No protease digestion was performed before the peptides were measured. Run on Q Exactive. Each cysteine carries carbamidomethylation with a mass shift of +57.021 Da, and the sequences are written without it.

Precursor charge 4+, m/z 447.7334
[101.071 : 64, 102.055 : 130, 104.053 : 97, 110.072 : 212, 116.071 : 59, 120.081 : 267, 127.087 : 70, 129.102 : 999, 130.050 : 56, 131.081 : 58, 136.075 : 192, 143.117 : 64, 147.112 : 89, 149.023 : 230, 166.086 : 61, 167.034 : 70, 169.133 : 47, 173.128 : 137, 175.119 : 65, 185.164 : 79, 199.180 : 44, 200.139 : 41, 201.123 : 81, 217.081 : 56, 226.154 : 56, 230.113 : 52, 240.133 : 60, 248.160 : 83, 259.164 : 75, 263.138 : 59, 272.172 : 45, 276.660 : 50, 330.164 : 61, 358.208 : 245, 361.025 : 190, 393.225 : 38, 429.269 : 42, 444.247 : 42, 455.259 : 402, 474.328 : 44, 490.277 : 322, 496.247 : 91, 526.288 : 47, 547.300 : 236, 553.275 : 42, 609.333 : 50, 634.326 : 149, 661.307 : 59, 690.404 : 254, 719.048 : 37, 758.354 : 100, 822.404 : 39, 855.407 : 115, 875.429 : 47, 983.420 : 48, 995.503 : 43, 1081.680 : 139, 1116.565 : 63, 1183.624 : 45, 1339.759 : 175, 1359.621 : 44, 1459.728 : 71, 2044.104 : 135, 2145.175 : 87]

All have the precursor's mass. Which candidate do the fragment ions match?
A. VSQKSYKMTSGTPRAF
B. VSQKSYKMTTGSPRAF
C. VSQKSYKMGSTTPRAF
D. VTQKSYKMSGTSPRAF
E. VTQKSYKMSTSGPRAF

E fits best. Matching the b and y ions to the spectrum gives 3 for A, 4 for B, 3 for C, 6 for D and 8 for E.

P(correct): 99%
Peaks accounted for: 101.071 is Imm-Q, 104.053 is Imm-M, 120.081 is Imm-F, 136.075 is Imm-Y, 166.086 is y1, 173.128 is a2, 201.123 is b2, 358.208 is internal TQK, 393.225 is y3, 490.277 is y4, 547.300 is y5, 634.326 is y6, 822.404 is y8, 1459.728 is y13